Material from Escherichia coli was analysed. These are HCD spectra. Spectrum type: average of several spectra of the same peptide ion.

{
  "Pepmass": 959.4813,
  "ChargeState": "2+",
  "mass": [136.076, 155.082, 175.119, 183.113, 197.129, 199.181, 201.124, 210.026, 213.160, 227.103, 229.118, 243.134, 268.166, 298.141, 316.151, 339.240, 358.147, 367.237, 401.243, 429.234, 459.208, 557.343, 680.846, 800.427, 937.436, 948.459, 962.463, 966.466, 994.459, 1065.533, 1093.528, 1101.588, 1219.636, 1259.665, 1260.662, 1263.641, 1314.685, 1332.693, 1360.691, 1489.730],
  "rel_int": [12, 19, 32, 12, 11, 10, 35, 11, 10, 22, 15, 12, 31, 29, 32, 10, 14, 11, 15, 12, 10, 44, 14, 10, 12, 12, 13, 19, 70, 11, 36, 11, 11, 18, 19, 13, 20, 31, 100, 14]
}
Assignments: 1360.691 is y13, 994.459 is y9, 1093.528 is y10, 201.124 is b2, 175.119 is y1, 316.151 is b3, 268.166 is int(PGL), 298.141 is b3-H2O, 227.103 is int(EP), 155.082 is int(PG), 401.243 is a4, 229.118 is int(DI), 1489.730 is y14, 680.846 is y13^2, 1263.641 is y12, 429.234 is b4, 243.134 is int(IE), 183.113 is b2-H2O, 937.436 is y8, 367.237 is int(PGLV), 213.160 is int(LV), 459.208 is int(TDIE)
Interpretation: VTDIEPGLVGGTEFS(+27.99)NVR
How sure: 70%
Other contenders: VTDIEPGLVGGT(+27.99)EFSNVR, probability 25%
The doubt is over which residue is modified.
Protein's organism: Escherichia coli